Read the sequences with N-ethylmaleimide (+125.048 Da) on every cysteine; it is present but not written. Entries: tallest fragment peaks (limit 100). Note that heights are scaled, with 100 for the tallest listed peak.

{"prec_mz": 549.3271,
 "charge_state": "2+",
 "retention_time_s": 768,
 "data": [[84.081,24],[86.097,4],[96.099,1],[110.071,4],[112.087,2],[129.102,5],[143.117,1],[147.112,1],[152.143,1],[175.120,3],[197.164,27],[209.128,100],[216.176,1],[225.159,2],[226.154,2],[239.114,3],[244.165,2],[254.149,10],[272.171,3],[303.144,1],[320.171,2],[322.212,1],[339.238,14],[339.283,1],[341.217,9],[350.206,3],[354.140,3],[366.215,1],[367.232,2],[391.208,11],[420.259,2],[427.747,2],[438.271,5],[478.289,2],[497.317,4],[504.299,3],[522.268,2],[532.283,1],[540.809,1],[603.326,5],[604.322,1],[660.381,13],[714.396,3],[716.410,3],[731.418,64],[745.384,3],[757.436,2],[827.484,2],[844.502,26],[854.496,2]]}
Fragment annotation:
84.081  imm(K-NH3)
86.097  imm(L/I)
112.087  imm(R-NH3)
129.102  y1-H2O
143.117  a2
147.112  y1
226.154  y2-H2O
244.165  y2
341.217  y3
427.747  b8^2+
497.317  y4
540.809  p-NH3^2+
757.436  b7
854.496  b8
Best match: AVLIGM[Oxidation]RPPK
Reliability: strong
Monoisotopic mass: 1096.6427 Da
Explained intensity: 16%
Cleavages seen: 4 of 9
Taxon: Rattus norvegicus
Residues the ladder does not order: A1-M6

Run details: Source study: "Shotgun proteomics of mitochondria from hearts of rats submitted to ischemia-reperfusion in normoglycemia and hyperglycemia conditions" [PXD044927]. The sample comes from Rattus norvegicus. Experimental condition: material: cardiac mitochondria; treatment: ex vivo ischemia-reperfusion; medium: hyperglycemic Krebs-Henseleit buffer. Enzymatic digestion was performed using trypsin. The spectra were recorded on Q Exactive HF.